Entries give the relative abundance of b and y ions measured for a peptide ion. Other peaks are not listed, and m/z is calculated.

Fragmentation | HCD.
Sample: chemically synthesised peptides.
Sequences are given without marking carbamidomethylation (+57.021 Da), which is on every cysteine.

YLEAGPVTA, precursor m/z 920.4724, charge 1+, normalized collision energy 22
191.103 3 y2
277.155 4 b2
387.224 97 y4
406.197 6 b3
444.245 86 y5
477.234 11 b4
515.282 71 y6
534.256 22 b5
631.309 8 b6
644.325 39 y7
730.377 100 b7
757.409 3 y8
831.425 84 b8

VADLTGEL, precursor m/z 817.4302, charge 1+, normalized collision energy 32
132.102 2 y1
171.113 12 b2
261.145 4 y2
286.140 100 b3
318.166 3 y3
399.224 11 b4
419.214 13 y4
500.271 13 b5
532.298 3 y5
557.293 7 b6
686.336 7 b7

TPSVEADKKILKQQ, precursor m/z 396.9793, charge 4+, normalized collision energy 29
147.076 95 y1
199.108 40 b2
202.119 1 y3 2+
258.661 5 y4 2+
275.135 46 y2
286.140 13 b3
295.868 9 y7 3+
315.203 8 y5 2+
334.210 4 y8 3+
357.889 34 y9 3+
379.250 26 y6 2+
385.208 23 b4
394.896 13 b11 3+
400.903 3 y10 3+
403.230 83 y3
433.926 11 y11 3+
443.298 100 y7 2+
462.937 25 y12 3+
480.280 6 b13 3+
495.287 100 y13 3+
500.811 25 y8 2+
514.251 7 b5
516.314 63 y4
536.330 49 y9 2+
591.840 31 b11 2+
600.851 94 y10 2+
629.398 38 y5
650.385 33 y11 2+
693.901 67 y12 2+
700.315 1 b7
757.493 22 y6
885.588 4 y7
1000.615 2 y8
1071.652 3 y9
1200.695 2 y10

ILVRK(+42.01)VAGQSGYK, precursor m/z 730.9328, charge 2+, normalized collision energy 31
147.113 82 y1
227.175 39 b2
310.176 43 y2
367.198 34 y3
454.230 68 y4
639.310 41 y6
710.347 44 y7
751.519 44 b6
822.556 82 b7
879.577 40 b8
1007.636 80 b9
1094.668 17 b10
1151.690 100 b11
1234.690 14 y11
1314.753 89 b12

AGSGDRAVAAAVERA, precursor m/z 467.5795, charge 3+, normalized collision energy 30
129.066 16 b2
188.103 1 y3 2+
216.098 3 b3
273.156 9 y5 2+
308.674 3 y6 2+
357.680 3 b8 2+
393.199 3 b9 2+
507.296 9 y10 2+
544.247 4 b6
545.304 44 y5
564.810 5 y11 2+
593.320 32 y12 2+
615.284 13 b7
616.341 40 y6
636.836 89 y13 2+
656.342 14 b14 2+
665.347 100 y14 2+
687.378 39 y7
714.353 15 b8
785.390 12 b9
856.427 8 b10

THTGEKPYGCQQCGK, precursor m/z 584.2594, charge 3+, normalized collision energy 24
239.114 35 b2
340.162 7 b3
457.722 2 b8 2+
549.229 9 y9 2+
613.276 4 y10 2+
706.308 20 y12 2+
756.832 100 y13 2+
837.334 2 y7
1097.450 4 y9